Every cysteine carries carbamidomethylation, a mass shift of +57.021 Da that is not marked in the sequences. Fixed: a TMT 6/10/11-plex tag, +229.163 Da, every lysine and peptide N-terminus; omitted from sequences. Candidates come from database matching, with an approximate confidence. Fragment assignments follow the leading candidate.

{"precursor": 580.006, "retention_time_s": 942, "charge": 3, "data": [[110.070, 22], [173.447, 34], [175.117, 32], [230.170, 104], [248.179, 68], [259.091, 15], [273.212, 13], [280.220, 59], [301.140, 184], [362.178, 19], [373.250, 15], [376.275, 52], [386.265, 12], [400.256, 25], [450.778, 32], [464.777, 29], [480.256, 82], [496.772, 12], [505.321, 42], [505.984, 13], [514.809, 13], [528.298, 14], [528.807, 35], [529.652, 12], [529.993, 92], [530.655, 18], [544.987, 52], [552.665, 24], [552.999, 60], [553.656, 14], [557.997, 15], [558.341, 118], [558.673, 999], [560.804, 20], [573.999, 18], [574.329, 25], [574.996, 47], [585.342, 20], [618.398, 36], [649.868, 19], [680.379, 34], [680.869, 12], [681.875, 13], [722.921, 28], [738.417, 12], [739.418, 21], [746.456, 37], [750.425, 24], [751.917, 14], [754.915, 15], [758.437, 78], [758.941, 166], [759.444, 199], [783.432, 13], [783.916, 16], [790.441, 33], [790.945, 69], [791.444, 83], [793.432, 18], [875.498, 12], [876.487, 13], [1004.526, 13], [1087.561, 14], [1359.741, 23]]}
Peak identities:
- 558.673: precursor-CH4SO+++
- 230.170: tag ion
- 376.275: y1
- 505.321: y2
- 746.456: y4
- 618.398: y3
- 574.329: precursor-NH3+++
- 560.804: b5++
- 573.999: precursor-H2O+++
- 1004.526: y6
- 681.875: b7++
- 496.772: b4++
- 875.498: y5
Potential peptides:
  KM(+15.99)EEQLEK | 0.90
Mods: oxidation on M2 | Calculated mass: 1736.9951 Da | Matched intensity: 40% | Cleavages seen: 6 of 7 | Measured neutral mass: 1736.996 Da | Order not shown by the fragments: K1-M2

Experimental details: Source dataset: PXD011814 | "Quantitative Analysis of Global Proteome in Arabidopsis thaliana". The sample analysed here came from Arabidopsis thaliana. The sample: material: seedling. Protease for the digest: trypsin. Peptides were fragmented with HCD and the spectra were recorded on Q Exactive.